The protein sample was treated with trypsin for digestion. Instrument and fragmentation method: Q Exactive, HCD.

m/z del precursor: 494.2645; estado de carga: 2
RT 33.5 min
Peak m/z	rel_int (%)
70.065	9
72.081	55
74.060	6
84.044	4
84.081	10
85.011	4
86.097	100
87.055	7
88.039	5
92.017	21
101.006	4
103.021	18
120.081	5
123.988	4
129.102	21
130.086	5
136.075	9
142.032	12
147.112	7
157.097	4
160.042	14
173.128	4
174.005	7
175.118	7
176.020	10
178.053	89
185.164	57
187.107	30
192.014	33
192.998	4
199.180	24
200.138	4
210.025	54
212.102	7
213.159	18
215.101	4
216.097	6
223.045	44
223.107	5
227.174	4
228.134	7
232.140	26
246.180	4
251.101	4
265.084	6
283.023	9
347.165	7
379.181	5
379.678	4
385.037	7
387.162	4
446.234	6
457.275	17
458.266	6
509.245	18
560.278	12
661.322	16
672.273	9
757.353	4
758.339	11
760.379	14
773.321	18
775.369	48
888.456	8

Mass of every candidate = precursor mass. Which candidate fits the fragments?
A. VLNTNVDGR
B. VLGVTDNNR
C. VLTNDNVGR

Answer: A, VLNTNVDGR. Matched fragment ions of the b and y series: 9 for A, 4 for B and 6 for C.

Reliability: 99%
Identified fragments:
175.118 y1 +R
232.140 y2 +G
347.165 y3 +D
446.234 y4 +V
560.278 y5 +N
661.322 y6 +T
775.369 y7 +N
888.456 y8 +L
213.159 b2 +VL
757.353 y7-H2O
758.339 y7-NH3
379.181 y7-H2O 2+
379.678 y7-NH3 2+
185.164 a2
72.081 immonium V
74.060 immonium T
86.097 immonium L/I
87.055 immonium N
88.039 immonium D